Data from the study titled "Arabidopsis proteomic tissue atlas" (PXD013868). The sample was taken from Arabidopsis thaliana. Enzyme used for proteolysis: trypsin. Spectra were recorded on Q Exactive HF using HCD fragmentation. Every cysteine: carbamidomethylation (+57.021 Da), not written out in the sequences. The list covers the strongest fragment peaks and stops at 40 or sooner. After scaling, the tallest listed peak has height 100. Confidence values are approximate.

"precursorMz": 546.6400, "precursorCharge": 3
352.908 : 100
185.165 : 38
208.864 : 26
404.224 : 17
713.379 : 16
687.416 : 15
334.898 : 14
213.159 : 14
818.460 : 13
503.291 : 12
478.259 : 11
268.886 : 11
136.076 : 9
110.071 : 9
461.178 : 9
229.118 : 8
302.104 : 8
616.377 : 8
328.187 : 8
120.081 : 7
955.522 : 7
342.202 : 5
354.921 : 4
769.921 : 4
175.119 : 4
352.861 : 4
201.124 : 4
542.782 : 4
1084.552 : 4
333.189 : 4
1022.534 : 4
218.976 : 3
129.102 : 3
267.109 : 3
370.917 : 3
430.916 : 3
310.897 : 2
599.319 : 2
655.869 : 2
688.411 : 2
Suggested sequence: VLDLIEHMALVAASR (0.99)
PTMs: none; Precursor mass error: +0.7 ppm; Explained intensity: 51%; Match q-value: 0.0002
Assignments: 175.119: y1 +R, 333.189: y3 +AS, 404.224: y4 +A, 503.291: y5 +V, 616.377: y6 +L, 687.416: y7 +A, 818.460: y8 +M, 955.522: y9 +H, 478.259: y9^2, 1084.552: y10 +E, 542.782: y10^2, 599.319: y11^2 +I, 655.869: y12^2 +L, 713.379: y13^2 +D, 769.921: y14^2 +L, 213.159: b2 +VL, 328.187: b3 +D, 1022.534: b9, 185.165: a2, 201.124: int LD-CO, 229.118: int LD, 267.109: int EH, 342.202: int LDL, 110.071: immonium H